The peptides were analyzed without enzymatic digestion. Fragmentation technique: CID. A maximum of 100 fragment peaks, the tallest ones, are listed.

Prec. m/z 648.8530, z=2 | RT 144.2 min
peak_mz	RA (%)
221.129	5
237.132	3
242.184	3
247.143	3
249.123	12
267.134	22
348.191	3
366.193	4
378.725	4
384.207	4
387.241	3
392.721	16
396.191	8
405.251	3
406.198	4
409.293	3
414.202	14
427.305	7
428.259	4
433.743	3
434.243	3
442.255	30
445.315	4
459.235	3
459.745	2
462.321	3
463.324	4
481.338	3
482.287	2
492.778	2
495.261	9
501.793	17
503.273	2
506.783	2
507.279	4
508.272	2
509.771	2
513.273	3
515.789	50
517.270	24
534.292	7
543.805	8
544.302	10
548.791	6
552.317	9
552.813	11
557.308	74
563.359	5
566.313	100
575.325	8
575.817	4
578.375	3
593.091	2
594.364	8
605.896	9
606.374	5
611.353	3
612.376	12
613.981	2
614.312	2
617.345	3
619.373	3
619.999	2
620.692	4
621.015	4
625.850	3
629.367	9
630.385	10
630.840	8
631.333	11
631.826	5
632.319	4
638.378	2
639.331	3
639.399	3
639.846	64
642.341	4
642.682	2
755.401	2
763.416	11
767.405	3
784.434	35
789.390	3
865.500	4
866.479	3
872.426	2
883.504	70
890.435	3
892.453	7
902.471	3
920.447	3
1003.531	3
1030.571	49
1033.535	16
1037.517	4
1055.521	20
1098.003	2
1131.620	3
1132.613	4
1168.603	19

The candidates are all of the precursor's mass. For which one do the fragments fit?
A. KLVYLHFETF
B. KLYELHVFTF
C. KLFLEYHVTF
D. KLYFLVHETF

Best fit: B
In terms of matched b and y ions, the counts are 8 for A, 18 for B, 8 for C and 11 for D.

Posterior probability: 0.99
Assigned peaks:
237.13: internal-HV
242.18: b(2)
247.14: internal-VF
249.12: y(2)-H2O
267.13: y(2)
348.19: internal-VFT
384.21: b(6)-NH3^2
387.24: b(3)-H2O
392.72: b(6)^2
396.19: y(3)-H2O
405.25: b(3)
406.20: internal-LYE
414.20: y(3)
433.74: b(7)-NH3^2
442.26: b(7)^2
495.26: y(4)-H2O
506.78: b(8)-H2O^2
507.28: b(8)-NH3^2
513.27: y(4)
515.79: b(8)^2
517.27: b(4)-NH3
534.29: b(4)
557.31: b(9)-H2O^2
566.31: b(9)^2
629.37: b(5)-H2O
632.32: y(5)-H2O
639.85: precursor-H2O^2
763.42: y(6)
767.41: b(6)-NH3
784.43: b(6)
865.50: b(7)-H2O
866.48: b(7)-NH3
883.50: b(7)
892.45: y(7)
1030.57: b(8)
1037.52: y(8)-H2O
1055.52: y(8)
1131.62: b(9)
1132.61: b(9) iso1
1168.60: y(9)